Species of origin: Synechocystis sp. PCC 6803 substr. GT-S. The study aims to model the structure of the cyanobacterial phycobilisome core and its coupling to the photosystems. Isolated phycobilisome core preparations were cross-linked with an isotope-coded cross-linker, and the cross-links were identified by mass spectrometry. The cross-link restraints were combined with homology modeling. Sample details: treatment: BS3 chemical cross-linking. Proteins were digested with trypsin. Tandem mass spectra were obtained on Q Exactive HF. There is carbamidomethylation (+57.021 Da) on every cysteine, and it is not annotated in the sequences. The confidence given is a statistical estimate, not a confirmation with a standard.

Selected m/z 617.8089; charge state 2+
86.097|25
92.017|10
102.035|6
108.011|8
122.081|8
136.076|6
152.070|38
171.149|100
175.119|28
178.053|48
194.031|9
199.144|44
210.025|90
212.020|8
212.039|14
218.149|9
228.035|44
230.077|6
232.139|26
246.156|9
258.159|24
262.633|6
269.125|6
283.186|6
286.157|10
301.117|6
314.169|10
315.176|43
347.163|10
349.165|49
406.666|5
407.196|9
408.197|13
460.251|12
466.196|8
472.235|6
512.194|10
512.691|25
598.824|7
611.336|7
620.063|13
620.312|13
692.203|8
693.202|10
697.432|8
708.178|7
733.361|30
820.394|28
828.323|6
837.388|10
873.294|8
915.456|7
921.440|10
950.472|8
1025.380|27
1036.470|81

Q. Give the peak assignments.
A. 175.119 y1, 232.139 y2, 347.163 y3, 460.251 y4, 733.361 y6, 820.394 y7, 921.440 y8, 1036.470 y9, 199.144 b2, 314.169 b3, 171.149 a2, 86.097 imm L/I

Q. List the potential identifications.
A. VVDTSCIIDGR, 0.99

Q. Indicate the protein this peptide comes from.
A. Uncharacterized PIN and TRAM-domain containing protein slr1972 (slr1972, P74117), residues 163 to 173.